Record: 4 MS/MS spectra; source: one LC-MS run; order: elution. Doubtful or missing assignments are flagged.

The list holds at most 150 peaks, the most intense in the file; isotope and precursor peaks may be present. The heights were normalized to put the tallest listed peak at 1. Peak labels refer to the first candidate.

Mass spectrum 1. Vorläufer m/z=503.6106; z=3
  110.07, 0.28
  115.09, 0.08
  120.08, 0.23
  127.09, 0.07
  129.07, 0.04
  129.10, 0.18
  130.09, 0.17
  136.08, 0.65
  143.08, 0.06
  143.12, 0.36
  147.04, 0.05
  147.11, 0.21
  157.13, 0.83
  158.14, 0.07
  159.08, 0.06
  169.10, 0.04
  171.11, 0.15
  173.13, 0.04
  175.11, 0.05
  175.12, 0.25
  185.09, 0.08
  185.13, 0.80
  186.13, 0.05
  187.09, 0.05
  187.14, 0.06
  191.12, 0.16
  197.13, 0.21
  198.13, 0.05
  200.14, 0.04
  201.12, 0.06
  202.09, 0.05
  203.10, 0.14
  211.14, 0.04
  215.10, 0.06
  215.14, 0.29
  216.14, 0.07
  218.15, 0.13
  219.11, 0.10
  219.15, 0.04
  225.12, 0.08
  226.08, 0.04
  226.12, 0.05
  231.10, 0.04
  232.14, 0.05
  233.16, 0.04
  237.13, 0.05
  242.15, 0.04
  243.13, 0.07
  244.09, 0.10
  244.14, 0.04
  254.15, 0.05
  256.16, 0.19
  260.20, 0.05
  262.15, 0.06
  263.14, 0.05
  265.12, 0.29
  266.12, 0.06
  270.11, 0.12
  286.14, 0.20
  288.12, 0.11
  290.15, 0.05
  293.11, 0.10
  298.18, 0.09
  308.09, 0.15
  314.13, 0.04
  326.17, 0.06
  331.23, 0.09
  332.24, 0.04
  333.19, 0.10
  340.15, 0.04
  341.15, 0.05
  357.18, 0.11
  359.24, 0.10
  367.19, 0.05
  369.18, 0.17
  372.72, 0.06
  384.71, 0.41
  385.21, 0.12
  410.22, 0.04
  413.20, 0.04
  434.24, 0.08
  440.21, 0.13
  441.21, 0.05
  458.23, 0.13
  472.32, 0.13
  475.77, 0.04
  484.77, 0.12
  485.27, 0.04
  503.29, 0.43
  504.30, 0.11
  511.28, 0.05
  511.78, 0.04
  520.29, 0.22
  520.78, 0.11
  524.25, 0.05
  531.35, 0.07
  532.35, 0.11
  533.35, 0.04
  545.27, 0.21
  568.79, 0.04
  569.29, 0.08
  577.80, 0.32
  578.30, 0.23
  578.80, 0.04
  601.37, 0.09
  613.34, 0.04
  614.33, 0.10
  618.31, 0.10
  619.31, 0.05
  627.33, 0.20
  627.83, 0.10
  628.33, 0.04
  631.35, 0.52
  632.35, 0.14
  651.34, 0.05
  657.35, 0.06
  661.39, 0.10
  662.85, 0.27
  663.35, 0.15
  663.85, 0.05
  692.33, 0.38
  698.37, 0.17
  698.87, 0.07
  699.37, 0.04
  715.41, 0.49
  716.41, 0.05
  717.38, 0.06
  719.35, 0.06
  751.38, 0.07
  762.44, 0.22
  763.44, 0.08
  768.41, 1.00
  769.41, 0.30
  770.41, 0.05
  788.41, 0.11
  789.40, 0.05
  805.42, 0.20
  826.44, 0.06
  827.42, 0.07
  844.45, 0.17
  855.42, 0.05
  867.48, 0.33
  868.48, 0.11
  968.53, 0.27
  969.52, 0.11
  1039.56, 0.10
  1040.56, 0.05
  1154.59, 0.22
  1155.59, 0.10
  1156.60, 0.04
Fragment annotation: -
Best match: no confident match

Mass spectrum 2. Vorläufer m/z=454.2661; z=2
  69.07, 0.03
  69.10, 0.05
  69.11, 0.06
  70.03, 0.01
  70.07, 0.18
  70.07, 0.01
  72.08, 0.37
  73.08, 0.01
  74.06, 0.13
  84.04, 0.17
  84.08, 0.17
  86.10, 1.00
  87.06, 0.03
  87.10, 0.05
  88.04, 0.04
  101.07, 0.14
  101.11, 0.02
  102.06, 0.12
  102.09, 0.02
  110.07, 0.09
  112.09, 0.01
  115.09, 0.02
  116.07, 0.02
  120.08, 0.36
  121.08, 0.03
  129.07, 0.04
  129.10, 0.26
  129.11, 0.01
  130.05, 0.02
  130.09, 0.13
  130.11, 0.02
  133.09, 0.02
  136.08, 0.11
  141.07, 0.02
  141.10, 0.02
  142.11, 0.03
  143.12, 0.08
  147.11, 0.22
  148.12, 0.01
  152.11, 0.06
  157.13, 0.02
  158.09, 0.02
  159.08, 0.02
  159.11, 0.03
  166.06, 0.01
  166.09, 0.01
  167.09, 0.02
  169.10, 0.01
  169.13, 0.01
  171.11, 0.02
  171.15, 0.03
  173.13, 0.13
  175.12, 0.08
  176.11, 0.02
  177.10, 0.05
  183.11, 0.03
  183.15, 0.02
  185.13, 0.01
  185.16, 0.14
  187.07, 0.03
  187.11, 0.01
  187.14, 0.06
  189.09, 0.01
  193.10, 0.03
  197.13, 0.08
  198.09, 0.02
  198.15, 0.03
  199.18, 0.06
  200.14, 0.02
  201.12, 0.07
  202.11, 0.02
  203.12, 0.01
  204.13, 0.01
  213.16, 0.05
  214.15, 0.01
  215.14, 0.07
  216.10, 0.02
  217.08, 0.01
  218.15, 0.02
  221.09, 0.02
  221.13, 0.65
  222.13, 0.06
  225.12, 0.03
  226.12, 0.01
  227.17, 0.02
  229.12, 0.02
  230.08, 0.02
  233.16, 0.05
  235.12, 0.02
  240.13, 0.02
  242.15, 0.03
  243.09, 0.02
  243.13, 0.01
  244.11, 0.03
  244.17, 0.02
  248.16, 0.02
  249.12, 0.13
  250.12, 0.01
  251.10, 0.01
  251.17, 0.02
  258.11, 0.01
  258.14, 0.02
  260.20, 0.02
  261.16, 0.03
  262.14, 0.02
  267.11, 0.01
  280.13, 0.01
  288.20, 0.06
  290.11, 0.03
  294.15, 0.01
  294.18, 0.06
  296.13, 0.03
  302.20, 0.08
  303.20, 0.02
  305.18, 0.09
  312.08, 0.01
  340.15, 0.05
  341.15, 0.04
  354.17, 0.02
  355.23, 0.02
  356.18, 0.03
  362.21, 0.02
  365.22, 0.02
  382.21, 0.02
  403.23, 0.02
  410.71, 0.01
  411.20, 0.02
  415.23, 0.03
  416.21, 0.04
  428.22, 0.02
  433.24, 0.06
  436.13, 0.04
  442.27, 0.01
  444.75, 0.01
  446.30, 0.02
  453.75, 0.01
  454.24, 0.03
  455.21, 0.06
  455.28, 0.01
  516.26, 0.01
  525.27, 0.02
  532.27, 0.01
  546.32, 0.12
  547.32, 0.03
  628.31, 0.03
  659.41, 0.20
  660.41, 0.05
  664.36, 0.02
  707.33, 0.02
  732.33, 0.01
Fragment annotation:
* 147.11 = y1 +K
* 218.15 = y2 +A
* 305.18 = y3 +S
* 433.24 = y4 +Q
* 546.32 = y5 +L
* 659.41 = y6 +L
* 249.12 = b2 +TF
* 362.21 = b3 +L
* 129.10 = y1-H2O
* 130.09 = y1-NH3
* 200.14 = y2-H2O
* 201.12 = y2-NH3
* 415.23 = y4-H2O
* 416.21 = y4-NH3
* 74.06 = a1
* 221.13 = a2
* 141.07 = internal SA-H2O
* 159.08 = internal SA
* 198.09 = internal QS-H2O
* 199.18 = internal LL-CO
* 214.15 = internal LQ-CO
* 216.10 = internal QS
* 227.17 = internal LL
* 233.16 = internal FL-CO
* 242.15 = internal LQ
* 261.16 = internal FL
* 355.23 = internal LLQ
* 442.27 = internal LLQS
* 84.04 = Q-NH3 immonium
* 84.08 = K-NH3 immonium
* 86.10 = L/I immonium
* 101.07 = Q immonium
* 101.11 = K immonium
* 120.08 = F immonium
* 87.10 = L/I immonium M+1
* 121.08 = F immonium M+1
* 148.12 = y1 M+1
* 222.13 = a2 M+1
* 547.32 = y5 M+1
* 660.41 = y6 M+1
Best match: TFLLQSAK
Probability correct: 90%
Modifications: none; Formula: C42H70N10O12; Explained intensity: 55%; From protein: Ubiquitin carboxyl-terminal hydrolase (uchl3, Q504C0)

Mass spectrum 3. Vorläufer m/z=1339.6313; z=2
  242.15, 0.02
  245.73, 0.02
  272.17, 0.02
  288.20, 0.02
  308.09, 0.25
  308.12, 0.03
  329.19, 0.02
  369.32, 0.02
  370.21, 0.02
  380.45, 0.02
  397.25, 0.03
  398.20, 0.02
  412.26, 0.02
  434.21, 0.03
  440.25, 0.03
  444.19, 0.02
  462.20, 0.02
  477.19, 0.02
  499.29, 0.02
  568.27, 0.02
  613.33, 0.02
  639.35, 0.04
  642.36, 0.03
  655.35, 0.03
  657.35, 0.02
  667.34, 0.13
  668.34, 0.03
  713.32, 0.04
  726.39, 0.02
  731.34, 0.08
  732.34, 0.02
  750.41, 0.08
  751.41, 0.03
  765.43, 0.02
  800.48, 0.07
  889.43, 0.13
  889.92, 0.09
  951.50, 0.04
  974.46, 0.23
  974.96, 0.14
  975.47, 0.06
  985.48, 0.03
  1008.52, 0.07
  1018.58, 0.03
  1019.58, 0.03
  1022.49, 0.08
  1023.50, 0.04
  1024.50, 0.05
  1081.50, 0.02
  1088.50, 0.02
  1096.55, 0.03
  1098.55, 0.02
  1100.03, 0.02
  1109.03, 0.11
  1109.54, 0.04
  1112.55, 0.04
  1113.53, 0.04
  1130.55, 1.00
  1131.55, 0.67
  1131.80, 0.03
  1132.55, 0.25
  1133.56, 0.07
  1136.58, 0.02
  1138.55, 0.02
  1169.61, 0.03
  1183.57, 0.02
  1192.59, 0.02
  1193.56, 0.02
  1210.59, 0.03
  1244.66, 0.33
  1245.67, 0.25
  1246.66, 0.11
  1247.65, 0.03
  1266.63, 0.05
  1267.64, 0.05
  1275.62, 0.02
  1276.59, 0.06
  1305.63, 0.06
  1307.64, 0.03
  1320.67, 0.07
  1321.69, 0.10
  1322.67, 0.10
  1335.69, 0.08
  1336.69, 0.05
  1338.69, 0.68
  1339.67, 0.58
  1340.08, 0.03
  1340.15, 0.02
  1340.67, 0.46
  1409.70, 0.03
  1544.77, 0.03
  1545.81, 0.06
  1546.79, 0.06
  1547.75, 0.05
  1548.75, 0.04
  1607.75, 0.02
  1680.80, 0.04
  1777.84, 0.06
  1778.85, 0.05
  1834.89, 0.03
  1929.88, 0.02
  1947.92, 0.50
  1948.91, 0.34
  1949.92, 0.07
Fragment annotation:
* 731.34 = y6
* 974.46 = y8 +KD
* 1130.55 = y9 +R
* 1947.92 = b16
* 713.32 = y6-H2O
* 1112.55 = y9-H2O
* 1113.53 = y9-NH3
* 1024.50 = y17-NH3²⁺
* 1929.88 = b16-H2O
* 732.34 = y6 M+1
* 975.47 = y8 M+1
* 1131.55 = y9 M+1
* 1132.55 = y9 M+2
* 1133.56 = y9 M+3
* 1948.91 = b16 M+1
* 1949.92 = b16 M+2
Best match: HQYNAFNAM(+15.99)LENVRKDPENSER
Probability correct: 30%
Not ruled out: anything else (70%)

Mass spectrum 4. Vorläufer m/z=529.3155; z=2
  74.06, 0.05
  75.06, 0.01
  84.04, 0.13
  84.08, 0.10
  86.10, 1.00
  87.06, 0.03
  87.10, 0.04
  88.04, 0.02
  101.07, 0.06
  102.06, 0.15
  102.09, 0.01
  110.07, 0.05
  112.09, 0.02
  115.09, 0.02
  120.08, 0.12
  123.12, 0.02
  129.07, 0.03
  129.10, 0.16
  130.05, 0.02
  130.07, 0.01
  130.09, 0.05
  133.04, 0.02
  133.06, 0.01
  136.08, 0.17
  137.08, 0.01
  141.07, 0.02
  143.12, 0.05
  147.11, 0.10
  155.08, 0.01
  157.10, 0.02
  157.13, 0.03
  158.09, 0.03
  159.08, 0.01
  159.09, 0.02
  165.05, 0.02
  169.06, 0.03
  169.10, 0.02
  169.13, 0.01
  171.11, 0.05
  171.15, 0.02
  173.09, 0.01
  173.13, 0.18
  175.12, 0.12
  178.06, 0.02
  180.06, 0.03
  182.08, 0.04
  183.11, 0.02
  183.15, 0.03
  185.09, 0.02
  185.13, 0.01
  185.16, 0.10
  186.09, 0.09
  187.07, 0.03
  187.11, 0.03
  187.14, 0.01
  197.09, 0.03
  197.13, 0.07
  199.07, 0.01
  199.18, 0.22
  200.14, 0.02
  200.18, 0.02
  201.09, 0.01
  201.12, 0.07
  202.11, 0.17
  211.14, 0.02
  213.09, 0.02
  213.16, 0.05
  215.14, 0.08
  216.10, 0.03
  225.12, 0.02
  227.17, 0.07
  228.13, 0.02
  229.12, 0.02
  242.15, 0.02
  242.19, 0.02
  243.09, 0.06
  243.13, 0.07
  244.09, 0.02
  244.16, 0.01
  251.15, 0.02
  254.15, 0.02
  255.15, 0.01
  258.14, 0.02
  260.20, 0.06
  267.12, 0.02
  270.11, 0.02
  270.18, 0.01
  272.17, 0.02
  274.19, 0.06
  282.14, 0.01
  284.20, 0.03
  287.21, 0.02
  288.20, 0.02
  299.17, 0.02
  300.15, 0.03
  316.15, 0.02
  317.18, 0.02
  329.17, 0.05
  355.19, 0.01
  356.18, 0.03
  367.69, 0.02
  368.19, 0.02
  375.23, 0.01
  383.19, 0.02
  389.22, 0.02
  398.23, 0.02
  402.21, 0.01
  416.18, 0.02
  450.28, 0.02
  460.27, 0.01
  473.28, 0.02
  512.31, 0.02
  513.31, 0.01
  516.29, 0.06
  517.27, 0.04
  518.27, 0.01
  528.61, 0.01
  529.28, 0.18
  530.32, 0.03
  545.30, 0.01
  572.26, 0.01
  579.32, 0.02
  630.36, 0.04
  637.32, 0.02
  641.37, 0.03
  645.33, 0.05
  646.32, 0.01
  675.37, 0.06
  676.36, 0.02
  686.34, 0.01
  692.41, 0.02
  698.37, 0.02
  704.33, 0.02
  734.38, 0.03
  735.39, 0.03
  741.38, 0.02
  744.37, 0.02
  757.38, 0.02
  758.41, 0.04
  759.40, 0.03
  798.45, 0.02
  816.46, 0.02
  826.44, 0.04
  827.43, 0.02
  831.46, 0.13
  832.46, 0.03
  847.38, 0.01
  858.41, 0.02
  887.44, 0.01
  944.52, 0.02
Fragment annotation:
* 147.11 = y1 +K
* 260.20 = y2 +I
* 675.37 = y6
* 831.46 = y8 +GV
* 227.17 = b2 +LL
* 284.20 = b3 +G
* 129.10 = y1-H2O
* 130.09 = y1-NH3
* 242.19 = y2-H2O
* 199.18 = a2
* 270.18 = internal LGV
* 416.18 = internal SQAE
* 84.04 = E-H2O immonium
* 84.08 = K-NH3 immonium
* 86.10 = L/I immonium
* 101.07 = Q immonium
* 102.06 = E immonium
* 87.10 = L/I immonium M+1
* 200.18 = a2 M+1
* 832.46 = y8 M+1
Best match: LLGVSQAEIK
Probability correct: 65%
Not ruled out: anything else (35%)

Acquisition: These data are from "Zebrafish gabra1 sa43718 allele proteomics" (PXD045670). Origin (species): Danio rerio. Recorded for this sample: material: whole brain homogenate. The protein sample was treated with trypsin for digestion. Analysis was carried out on Q Exactive.